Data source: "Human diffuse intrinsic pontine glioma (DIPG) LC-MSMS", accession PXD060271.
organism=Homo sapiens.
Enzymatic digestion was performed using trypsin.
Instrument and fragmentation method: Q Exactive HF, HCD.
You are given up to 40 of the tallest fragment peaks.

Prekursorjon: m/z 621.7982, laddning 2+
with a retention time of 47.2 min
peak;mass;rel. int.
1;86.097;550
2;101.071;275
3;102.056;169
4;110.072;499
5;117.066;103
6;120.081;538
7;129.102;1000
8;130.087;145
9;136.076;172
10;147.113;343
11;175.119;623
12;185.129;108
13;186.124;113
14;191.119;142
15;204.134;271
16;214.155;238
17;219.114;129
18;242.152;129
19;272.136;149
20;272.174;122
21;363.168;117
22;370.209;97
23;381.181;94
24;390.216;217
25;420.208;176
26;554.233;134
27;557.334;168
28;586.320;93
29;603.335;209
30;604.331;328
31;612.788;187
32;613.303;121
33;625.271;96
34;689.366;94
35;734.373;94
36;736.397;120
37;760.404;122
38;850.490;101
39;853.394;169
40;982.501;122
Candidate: [+57.0215]-SNSHAAIDWGK
Probability correct: 0.45
Could also be: SNSH[+57.0215]AAIDWGK (confidence 0.30); another sequence or form (confidence 0.25)
Peak labels (best match):
129.102,y1-H2O
86.097,immonium L/I
110.072,immonium H
147.113,y1
204.134,y2
390.216,y3
612.788,precursor-H2O++
853.394,b8
130.087,y1-NH3
554.233,b5
760.404,y7
186.124,y2-H2O
117.066,a1
625.271,b6
689.366,y6